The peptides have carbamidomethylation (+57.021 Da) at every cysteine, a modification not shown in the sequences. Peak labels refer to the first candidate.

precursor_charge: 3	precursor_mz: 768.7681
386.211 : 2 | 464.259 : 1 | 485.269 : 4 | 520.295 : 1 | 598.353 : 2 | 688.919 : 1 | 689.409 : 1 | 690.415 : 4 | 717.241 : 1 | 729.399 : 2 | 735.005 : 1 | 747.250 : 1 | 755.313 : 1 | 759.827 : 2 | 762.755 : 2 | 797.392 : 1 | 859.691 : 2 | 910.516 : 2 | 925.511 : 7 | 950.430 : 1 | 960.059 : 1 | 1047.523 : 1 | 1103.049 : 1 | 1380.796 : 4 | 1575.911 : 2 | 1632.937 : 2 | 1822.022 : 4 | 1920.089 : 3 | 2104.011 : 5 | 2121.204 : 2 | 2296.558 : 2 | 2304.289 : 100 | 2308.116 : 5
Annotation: b3 = 386.211, b4 = 485.269, b5 = 598.353, y13^2 = 688.919, y7 = 729.399, parent-H2O^3 = 762.755, y18^2 = 910.516, y9 = 925.511, y19^2 = 960.059, b15 = 1575.911, b16 = 1632.937, parent = 2304.289
Peptide call: GQK(lac)VLDSGAPIKIPVGPETLGR
Assignment confidence: tentative
Observed mass: 2303.282 Da

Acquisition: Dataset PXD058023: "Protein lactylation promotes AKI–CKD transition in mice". Taxon: Mus musculus. Experimental condition: material: kidney. Protease: trypsin. For these measurements the instrument was timsTOF Pro. Fragments with a clear isotope pattern were recalculated as singly charged ions.